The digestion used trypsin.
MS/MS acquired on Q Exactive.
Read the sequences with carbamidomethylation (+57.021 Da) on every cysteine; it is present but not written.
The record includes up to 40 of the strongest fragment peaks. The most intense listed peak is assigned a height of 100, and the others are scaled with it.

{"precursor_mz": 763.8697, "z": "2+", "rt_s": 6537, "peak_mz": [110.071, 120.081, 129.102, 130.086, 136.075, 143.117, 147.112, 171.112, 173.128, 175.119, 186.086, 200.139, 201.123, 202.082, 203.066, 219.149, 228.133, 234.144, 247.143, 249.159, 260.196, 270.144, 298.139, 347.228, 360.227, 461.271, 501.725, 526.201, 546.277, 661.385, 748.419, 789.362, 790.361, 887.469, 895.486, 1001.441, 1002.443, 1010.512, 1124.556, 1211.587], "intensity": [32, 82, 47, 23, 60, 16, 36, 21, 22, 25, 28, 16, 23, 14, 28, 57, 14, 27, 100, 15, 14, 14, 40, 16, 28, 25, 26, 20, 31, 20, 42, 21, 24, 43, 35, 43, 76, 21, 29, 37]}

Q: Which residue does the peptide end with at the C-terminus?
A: K, that is, lysine.

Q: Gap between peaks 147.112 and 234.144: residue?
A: The distance between the peaks is 87.032, which fits the residue mass of serine (S), 87.032.

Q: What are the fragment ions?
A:
147.112  y1 +K
234.144  y2 +S
347.228  y3 +L
461.271  y4 +N
661.385  y6 +SL
748.419  y7 +S
895.486  y8 +F
1010.512  y9 +D
1124.556  y10 +N
1211.587  y11 +S
203.066  b2 +DS
129.102  y1-H2O
130.086  y1-NH3
298.139  b3-H2O
120.081  F immonium

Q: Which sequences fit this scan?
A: DSLSNDFSSLNLSK (prob. 99%)

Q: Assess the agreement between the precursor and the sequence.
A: Error in ppm: -0.8 (calculated m/z 763.8703).

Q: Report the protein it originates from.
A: Regulator of nonsense transcripts 2 (UPF2, A0A671Y960), residues 188 to 201.

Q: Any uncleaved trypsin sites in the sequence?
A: It has none.